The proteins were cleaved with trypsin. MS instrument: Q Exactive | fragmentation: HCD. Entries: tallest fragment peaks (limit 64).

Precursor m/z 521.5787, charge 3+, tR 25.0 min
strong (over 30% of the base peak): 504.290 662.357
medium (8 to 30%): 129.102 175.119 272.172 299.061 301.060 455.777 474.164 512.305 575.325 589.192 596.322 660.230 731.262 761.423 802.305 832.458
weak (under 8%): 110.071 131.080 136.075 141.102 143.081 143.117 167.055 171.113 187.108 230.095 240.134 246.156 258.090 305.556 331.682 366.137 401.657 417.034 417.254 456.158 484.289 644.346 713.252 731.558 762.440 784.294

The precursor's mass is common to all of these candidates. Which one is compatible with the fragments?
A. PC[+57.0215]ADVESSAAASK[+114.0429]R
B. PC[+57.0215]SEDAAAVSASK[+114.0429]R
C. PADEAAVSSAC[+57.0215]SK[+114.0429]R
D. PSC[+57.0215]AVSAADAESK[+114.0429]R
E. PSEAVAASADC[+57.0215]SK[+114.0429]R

B - PC[+57.0215]SEDAAAVSASK[+114.0429]R. A count of matched b and y ions gives 5 for A, 14 for B, 3 for C, 3 for D and 3 for E.

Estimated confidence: 99%
Peak assignments: 662.357 -> y5, 504.290 -> y3, 660.230 -> b6, 575.325 -> y4, 731.262 -> b7, 175.119 -> y1, 761.423 -> y6, 589.192 -> b5, 802.305 -> b8, 474.164 -> b4, 832.458 -> y7, 143.117 -> internal AV-CO, 258.090 -> b2, 331.682 -> y5++, 713.252 -> b7-H2O, 784.294 -> b8-H2O, 417.254 -> y2, 187.108 -> internal VS, 644.346 -> y5-H2O, 171.113 -> internal AV, 456.158 -> b4-H2O, 143.081 -> internal AA, 230.095 -> a2